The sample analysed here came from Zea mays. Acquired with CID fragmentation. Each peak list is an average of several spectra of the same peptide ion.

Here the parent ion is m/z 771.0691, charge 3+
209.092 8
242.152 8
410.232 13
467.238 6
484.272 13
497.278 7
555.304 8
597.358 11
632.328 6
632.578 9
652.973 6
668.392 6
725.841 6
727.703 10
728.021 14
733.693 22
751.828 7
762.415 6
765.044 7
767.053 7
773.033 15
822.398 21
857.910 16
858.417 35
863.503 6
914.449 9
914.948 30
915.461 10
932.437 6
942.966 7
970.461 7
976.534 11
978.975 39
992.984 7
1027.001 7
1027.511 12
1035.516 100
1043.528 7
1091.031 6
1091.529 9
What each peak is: 976.534 -> y9; 822.398 -> y15 2+; 857.910 -> y16 2+ +A; 914.449 -> y17 2+ +L; 978.975 -> y18 2+ +E; 1035.516 -> y19 2+ +L; 242.152 -> b2 +IQ; 484.272 -> b4 +LE; 597.358 -> b5 +L; 668.392 -> b6 +A; 970.461 -> y18-NH3 2+; 1027.001 -> y19-NH3 2+; 1091.031 -> y20-NH3 2+; 467.238 -> b4-NH3; 1027.511 -> y19-NH3 2+ isotope; 1091.529 -> y20-NH3 2+ isotope
First choice: IQLELANGTEHENPIFSSIAK, probability 90%
Formula: C102H163N27O34
Theoretical neutral mass: 2310.1856 Da
Stretches of unproven order: I1-Q2, N7-E12, N13-K21